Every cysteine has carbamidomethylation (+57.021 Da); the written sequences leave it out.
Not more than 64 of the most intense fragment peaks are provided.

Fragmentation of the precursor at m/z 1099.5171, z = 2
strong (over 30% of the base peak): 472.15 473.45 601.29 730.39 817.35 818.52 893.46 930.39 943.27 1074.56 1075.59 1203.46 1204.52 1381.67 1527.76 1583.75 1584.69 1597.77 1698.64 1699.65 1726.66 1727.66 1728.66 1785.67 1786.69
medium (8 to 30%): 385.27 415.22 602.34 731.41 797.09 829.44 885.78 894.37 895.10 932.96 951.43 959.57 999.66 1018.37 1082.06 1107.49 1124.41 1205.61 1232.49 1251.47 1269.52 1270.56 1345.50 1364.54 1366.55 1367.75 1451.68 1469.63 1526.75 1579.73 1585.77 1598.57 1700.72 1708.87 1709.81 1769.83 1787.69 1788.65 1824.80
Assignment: LSLVSN(deam)GCYEGSLSEEPSIR
Confidence: 95%
Lower-ranked matches: none found
Chemical formula: C92H148N24O36S
Monoisotopic mass: 2197.0209 Da
Error: -0.6 ppm
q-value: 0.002
Order taken from the database: L1-S2, G11-S12, P17-R20
Interpreted peaks: 893.46 y16++, 817.35 y7+, 472.15 y4+, 1786.69 y16+ M+1, 1699.65 y15+ M+1, 1785.67 y16+, 1726.66 b16+, 1074.56 y10+, 1698.64 y15+, 1727.66 b16+ M+1, 601.29 y5+, 930.39 y8+, 730.39 y6+, 1075.59 y10+ M+1, 1584.69 y14+ M+1, 1583.75 y14+, 1203.46 y11+, 1381.67 b13+, 1597.77 b15+, 943.27 y17++, 1204.52 y11+ M+1, 1124.41 b10+, 1366.55 y12+, 602.34 y5+ M+1, 1526.75 y13+, 1367.75 y12+ M+1, 1598.57 b15+ M+1, 1451.68 b14-NH3+, 731.41 y6+ M+1, 1251.47 b12-NH3+, 1364.54 b13-NH3+, 1107.49 b10-NH3+, 999.66 y18++, 385.27 a4+, 1579.73 b15-H2O+

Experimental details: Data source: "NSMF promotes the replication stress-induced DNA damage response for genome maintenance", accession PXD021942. Sample source (organism): Homo sapiens. The sample: strain: HEK293T; material: cell lysate; extract: FLAG-M2 immunoprecipitation, in-gel digest. Digestion was done with trypsin. The measurements used Orbitrap Fusion Lumos as the mass spectrometer and CID for fragmentation. Fragment masses are of low resolution, good to about 0.5 m/z.